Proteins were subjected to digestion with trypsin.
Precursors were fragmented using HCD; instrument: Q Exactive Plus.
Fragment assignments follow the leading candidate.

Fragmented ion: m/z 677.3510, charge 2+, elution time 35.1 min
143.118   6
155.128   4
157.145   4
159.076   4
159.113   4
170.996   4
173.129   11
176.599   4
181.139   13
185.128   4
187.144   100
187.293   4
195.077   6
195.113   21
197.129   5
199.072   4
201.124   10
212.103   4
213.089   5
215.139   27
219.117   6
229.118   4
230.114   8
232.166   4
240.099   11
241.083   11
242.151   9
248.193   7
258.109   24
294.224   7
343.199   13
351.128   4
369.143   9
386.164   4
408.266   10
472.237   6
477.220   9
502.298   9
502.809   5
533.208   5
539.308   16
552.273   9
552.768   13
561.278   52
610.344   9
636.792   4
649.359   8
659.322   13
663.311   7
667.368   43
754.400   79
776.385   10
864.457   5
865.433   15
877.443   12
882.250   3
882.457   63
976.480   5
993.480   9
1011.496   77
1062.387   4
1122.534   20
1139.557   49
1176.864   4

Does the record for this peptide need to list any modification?
Reportable modification: yes; a heavy SILAC label on R12.

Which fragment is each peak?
{"181.139": "y1 +R(+6)", "294.224": "y2 +I", "408.266": "y3 +N", "539.308": "y4 +M", "610.344": "y5 +A", "667.368": "y6 +G", "754.400": "y7 +S", "882.457": "y8 +Q", "1011.496": "y9 +E", "1139.557": "y10 +Q", "215.139": "b2 +TL", "343.199": "b3 +Q", "472.237": "b4 +E", "865.433": "y8-NH3", "993.480": "y9-H2O", "1122.534": "y10-NH3", "561.278": "y10-H2O²⁺", "197.129": "b2-H2O", "187.144": "a2", "230.114": "internal QE-CO", "240.099": "internal QE-H2O", "242.151": "internal LQ", "258.109": "internal QE", "386.164": "internal QEQ"}

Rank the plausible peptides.
- TLQEQSGAMNIR(+6) (99%)

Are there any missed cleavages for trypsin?
Missed cleavages: none.

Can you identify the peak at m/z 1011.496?
What appears at m/z 1011.496 is y9, namely the last 9 residues (EQSGAMNIR), charge 1+.

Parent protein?
Vacuolar protein sorting-associated protein 52 homolog (VPS52, Q8N1B4), residues 146 to 157.

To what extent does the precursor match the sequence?
Error +4.5 ppm vs. calculated m/z 677.3480.